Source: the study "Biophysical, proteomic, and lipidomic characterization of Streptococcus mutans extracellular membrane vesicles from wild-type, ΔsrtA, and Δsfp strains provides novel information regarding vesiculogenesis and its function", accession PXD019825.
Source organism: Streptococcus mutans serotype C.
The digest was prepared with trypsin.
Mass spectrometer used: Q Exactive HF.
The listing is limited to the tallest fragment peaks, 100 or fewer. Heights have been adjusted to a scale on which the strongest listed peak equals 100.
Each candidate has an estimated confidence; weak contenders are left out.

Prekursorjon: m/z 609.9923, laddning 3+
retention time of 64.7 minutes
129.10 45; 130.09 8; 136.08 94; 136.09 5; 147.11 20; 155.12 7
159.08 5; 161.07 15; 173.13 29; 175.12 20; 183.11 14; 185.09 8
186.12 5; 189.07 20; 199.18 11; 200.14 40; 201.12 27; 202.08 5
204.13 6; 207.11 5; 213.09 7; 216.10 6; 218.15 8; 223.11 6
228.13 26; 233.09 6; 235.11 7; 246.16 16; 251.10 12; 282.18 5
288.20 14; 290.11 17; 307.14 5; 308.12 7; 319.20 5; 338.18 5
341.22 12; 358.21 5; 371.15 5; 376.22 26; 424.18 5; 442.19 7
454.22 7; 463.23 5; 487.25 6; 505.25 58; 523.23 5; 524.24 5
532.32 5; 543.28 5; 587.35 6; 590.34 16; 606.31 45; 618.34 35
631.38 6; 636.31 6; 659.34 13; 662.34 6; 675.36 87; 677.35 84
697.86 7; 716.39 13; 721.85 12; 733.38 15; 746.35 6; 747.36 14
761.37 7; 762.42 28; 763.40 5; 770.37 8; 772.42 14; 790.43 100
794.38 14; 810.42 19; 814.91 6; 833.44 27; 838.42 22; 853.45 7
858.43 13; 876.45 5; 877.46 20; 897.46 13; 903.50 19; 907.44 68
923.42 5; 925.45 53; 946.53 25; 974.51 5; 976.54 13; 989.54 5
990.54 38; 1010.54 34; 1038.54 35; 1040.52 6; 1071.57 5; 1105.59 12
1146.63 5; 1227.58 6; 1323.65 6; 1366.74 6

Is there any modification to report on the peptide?
No, none.

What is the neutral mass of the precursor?
It comes to 1826.955 Da, via (m/z − 1.00728) × 3.

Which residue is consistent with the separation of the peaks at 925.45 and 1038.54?
The interval measures 113.09 and matches leucine or isoleucine (L/I), residue mass 113.08.

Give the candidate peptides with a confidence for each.
RFSNIGYSILATEGTAK, secure

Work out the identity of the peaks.
129.10 (y(1)-H2O+), 130.09 (y(1)-NH3+), 136.08 (Y immonium), 147.11 (y(1)+), 159.08 (GT internal), 200.14 (y(2)-H2O+), 201.12 (y(2)-NH3+), 202.08 (SN internal), 207.11 (FS-CO internal), 218.15 (y(2)+), 223.11 (YS-CO internal), 228.13 (NI internal), 233.09 (YS-H2O internal), 235.11 (FS internal), 251.10 (YS internal), 290.11 (GYS-H2O internal), 308.12 (GYS internal), 319.20 (y(3)+), 338.18 (b(6)++), 358.21 (y(4)-H2O+), 376.22 (y(4)+), 454.22 (b(8)-H2O++), 463.23 (b(8)++), 487.25 (y(5)-H2O+), 505.25 (b(4)+), 590.34 (a(5)+), 606.31 (y(6)+), 618.34 (b(5)+), 659.34 (y(7)-H2O+), 675.36 (b(6)+), 677.35 (y(7)+), 772.42 (y(8)-H2O+), 790.43 (y(8)+), 810.42 (a(7)+), 838.42 (b(7)+), 897.46 (a(8)+), 903.50 (y(9)+), 907.44 (b(8)-H2O+), 925.45 (b(8)+), 990.54 (y(10)+), 1010.54 (a(9)+), 1038.54 (b(9)+)

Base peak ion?
The annotation at m/z 790.43 is y(8)+, which stands for the last 8 residues (LATEGTAK), charge 1+.

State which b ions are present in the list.
b4, b5, b6, b7, b8 and b9.

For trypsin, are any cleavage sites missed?
Total missed: 1 (after R1).